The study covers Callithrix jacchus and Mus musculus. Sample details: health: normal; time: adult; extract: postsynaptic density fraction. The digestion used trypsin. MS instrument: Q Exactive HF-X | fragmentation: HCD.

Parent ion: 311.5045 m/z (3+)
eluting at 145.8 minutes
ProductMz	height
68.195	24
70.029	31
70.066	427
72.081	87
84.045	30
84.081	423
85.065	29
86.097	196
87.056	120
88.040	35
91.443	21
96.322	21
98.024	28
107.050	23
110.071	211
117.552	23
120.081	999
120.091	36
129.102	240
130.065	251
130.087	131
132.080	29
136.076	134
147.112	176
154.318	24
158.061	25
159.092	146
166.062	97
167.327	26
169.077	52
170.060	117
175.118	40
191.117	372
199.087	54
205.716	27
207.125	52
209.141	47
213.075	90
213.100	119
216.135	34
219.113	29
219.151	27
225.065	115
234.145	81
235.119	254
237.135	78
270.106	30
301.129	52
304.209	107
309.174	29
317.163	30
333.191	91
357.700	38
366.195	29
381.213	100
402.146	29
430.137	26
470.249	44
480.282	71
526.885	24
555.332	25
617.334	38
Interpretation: AFPHVFSK
Certainty: very high
Formula: C46H65N11O10
Calculated monoisotopic mass: 931.4916 Da
Precursor mass error: +0.1 ppm
Explained intensity: 61%
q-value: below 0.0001
Source protein: Cytochrome b-c1 complex subunit 8 (UQCRQ, F7FA82)
Precursor neutral mass: 931.492 Da
Stretches of unproven order: A1-F2
Interpreted peaks: [(147.112, "y1"), (234.145, "y2"), (381.213, "y3"), (480.282, "y4"), (309.174, "y5 2+"), (357.700, "y6 2+"), (219.113, "b2"), (129.102, "y1-H2O"), (130.087, "y1-NH3"), (216.135, "y2-H2O"), (191.117, "a2"), (207.125, "internal PH-CO"), (209.141, "internal HV-CO"), (235.119, "internal PH"), (237.135, "internal HV"), (70.066, "Imm-P"), (72.081, "Imm-V"), (84.081, "Imm-K-NH3"), (110.071, "Imm-H"), (120.081, "Imm-F")]